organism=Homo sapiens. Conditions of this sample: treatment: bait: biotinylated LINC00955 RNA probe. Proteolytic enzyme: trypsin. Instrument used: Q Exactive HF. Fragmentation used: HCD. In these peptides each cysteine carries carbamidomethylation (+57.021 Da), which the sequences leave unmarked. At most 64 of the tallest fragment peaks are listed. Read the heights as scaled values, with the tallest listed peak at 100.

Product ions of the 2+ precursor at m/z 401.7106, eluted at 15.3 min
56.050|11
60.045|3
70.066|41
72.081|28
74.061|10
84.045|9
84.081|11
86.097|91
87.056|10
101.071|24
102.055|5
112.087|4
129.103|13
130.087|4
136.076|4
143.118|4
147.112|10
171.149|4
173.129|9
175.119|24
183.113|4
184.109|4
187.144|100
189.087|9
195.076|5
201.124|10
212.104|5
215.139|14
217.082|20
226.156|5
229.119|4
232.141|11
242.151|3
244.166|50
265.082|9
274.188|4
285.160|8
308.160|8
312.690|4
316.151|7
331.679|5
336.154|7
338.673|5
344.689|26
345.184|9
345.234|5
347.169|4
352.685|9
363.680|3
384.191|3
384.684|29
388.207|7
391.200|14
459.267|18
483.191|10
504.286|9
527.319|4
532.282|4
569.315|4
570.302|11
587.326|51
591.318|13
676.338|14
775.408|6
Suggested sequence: NPSLM[Oxidation]PK (0.99)
Modifications: oxidation on M5
Molecular formula: C34H59N9O11S
Calculated mass: 801.4055 Da
Error: +1.5 ppm
Explained intensity: 37%
Cleavages seen: 6 of 6
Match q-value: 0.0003
Observed mass: 801.407 Da
Residues the ladder does not order: none
Assigned peaks: 147.112: y1+, 244.166: y2+, 391.200: y3+, 504.286: y4+, 591.318: y5+, 344.689: y6++, 212.104: b2+, 129.103: y1-H2O+, 130.087: y1-NH3+, 226.156: y2-H2O+, 527.319: y5-CH4SO+, 312.690: y6-CH4SO++, 195.076: b2-NH3+, 87.056: a1+, 184.109: a2+, 60.045: immonium S, 70.066: immonium P, 84.081: immonium K-NH3, 86.097: immonium L/I
Looks chimeric with: LSEVVGSGKDGR (3+, m/z 401.88): 175.119: y1+, 201.124: b2+, 232.141: y2+, 347.169: y3+, 532.282: y5+, 676.338: y7+, 775.408: y8+